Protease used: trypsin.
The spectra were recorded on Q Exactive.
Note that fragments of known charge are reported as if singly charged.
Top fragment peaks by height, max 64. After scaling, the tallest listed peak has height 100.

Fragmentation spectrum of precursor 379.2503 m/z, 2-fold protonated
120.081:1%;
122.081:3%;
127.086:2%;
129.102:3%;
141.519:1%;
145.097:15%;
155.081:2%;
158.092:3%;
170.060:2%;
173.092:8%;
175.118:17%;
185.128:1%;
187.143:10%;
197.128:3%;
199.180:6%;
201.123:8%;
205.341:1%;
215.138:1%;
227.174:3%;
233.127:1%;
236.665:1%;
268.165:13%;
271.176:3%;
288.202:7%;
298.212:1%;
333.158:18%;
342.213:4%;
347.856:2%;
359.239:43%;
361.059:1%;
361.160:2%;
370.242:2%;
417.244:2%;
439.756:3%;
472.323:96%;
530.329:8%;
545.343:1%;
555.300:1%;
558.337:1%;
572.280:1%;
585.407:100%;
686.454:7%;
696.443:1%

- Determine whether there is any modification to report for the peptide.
  The answer is no.

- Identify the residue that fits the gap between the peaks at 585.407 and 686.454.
  The match is threonine (T): gap 101.047, residue mass 101.048.

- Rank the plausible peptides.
  ATLLALR
Probability correct: 0.98

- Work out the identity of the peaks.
  y1	175.118
y2	288.202
y3	359.239
y4	472.323
y4(2+)	236.665
y5	585.407
y6	686.454
b2	173.092
y1-NH3	158.092
y2-NH3	271.176
y3-NH3	342.213
b2-H2O	155.081
b3-H2O	268.165
a2	145.097
prec-H2O(2+)	370.242
internal LA	185.128
internal TL-CO	187.143
internal TL-H2O	197.128
internal LL-CO	199.180
internal TL	215.138
internal LL	227.174
internal LLA	298.212

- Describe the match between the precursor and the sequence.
  The theoretical m/z is 379.2502, which gives an error of +0.4 ppm.

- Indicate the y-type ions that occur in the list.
  y1, y2, y3, y4, y5 and y6.

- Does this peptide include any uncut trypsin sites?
  Zero.